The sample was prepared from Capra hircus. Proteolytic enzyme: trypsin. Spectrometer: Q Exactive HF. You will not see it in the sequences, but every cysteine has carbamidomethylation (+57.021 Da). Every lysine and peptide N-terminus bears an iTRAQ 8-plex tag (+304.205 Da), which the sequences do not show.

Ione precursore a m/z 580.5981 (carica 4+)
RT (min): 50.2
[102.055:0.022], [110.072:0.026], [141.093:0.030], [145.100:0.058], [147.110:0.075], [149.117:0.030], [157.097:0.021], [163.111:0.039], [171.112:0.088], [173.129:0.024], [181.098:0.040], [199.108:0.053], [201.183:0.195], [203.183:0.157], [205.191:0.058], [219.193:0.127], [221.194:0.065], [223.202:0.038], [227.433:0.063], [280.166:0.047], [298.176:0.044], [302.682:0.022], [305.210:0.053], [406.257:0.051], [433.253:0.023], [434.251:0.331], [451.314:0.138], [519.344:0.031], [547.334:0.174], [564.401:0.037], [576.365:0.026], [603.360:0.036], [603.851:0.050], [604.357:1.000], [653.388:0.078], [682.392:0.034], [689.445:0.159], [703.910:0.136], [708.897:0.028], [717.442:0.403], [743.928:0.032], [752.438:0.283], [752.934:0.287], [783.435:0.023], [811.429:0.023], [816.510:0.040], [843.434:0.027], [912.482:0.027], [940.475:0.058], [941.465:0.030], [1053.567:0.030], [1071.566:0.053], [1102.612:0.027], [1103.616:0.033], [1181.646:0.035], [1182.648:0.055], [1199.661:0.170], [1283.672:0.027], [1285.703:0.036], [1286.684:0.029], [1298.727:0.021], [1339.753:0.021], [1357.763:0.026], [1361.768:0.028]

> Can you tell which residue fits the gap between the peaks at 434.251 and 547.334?
The separation is 113.083, consistent with leucine or isoleucine (L/I) at residue mass 113.084.

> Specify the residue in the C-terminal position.
K (lysine).

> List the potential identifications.
ELGIVPTVIRDEELK (confidence 0.99)

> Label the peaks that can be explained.
604.357 b3, 717.442 b4, 434.251 b1, 752.934 y10(2+) M+1, 752.438 y10(2+), 547.334 b2, 689.445 a4, 451.314 y1, 703.910 y9(2+), 171.112 internal-LG, 653.388 y8(2+), 199.108 internal-PT, 305.210 cleaved tag, 406.257 a1, 603.851 y7(2+), 280.166 internal-VPT-H2O, 298.176 internal-VPT, 816.510 b5, 181.098 internal-PT-H2O, 564.401 y2, 743.928 y10-NH3(2+), 519.344 a2, 576.365 a3, 102.055 imm E

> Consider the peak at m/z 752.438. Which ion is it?
The ion observed at m/z 752.438 is y10(2+). It represents the last 10 residues (PTVIRDEELK), charge 2+.